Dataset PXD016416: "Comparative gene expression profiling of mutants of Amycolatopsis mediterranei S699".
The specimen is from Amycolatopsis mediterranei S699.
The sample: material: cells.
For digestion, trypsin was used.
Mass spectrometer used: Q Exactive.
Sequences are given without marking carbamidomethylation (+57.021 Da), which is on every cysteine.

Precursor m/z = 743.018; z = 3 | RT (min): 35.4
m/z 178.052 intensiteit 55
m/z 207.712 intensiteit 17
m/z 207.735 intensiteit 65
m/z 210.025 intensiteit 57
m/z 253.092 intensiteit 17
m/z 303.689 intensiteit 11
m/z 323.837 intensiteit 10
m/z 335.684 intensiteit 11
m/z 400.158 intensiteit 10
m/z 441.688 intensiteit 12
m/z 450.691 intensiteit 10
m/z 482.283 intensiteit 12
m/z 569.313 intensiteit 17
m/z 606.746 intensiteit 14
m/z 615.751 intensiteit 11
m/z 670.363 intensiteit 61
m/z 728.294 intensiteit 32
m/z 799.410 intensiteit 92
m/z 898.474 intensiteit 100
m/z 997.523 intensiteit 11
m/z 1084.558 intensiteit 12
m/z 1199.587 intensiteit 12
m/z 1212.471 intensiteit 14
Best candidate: DHFEAQATQDSVVETSGHLR
Conf.: very strong, 99%
Matched intensity: 67%
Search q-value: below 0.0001
Protein: Fumarate hydratase class II (fumC, A0A9R0P5K4)
Organism: Amycolatopsis mediterranei
Annotation:
y4 482.283
y5 569.313
y6 670.363
y6 2+ 335.684
y7 799.410
y8 898.474
y9 997.523
y10 1084.558
y11 1199.587
b2 253.092
b3 400.158
b6 728.294
b8 2+ 450.691
b11 2+ 615.751
b8-H2O 2+ 441.688
b11-H2O 1212.471
b11-H2O 2+ 606.746